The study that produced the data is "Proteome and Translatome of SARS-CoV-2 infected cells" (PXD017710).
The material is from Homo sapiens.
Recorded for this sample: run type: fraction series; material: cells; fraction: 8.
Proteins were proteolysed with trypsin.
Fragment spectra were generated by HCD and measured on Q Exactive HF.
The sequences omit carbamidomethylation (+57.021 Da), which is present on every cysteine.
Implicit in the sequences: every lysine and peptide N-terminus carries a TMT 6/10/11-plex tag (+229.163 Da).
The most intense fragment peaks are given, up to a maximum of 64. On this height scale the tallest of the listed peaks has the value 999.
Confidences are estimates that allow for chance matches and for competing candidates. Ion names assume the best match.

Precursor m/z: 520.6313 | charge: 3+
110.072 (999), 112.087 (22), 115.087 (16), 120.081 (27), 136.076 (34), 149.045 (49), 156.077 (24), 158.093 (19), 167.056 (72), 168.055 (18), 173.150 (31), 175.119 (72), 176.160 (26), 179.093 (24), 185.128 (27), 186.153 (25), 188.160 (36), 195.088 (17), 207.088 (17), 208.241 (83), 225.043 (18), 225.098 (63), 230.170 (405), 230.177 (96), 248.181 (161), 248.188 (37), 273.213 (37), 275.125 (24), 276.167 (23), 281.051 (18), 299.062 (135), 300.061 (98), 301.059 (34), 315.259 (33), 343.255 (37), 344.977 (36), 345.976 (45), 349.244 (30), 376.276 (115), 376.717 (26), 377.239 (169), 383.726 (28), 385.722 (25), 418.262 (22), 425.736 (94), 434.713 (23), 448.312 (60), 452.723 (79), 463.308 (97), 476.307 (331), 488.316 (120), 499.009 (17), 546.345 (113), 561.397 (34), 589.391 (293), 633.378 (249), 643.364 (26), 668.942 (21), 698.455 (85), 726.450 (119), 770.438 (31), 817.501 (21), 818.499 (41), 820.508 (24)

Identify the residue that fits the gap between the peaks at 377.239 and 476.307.
The two peaks differ by 99.068; this matches valine (V), residue mass 99.068.

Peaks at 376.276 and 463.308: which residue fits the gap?
Observed 87.032, residue mass 87.032, matched to serine (S).

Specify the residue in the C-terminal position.
K, that is, lysine.

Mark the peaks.
110.072 (imm. H) | 120.081 (imm. F) | 207.088 (HS-H2O internal) | 225.098 (HS internal) | 230.170 (whole tag) | 275.125 (HH internal) | 349.244 (a_1) | 376.276 (y_1) | 377.239 (b_1) | 448.312 (a_2) | 463.308 (y_2) | 476.307 (b_2) | 546.345 (y_3-CH4SO) | 561.397 (a_3) | 589.391 (b_3) | 633.378 (y_4-CH4SO) | 698.455 (a_4) | 726.450 (b_4) | 770.438 (y_5-CH4SO)

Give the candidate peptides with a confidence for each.
FVIHHSM[Oxidation]SK
Match confidence: firm
Alternatives: nothing close

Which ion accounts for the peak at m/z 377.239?
What appears at m/z 377.239 is b_1, namely the first residue (F), charge 1+.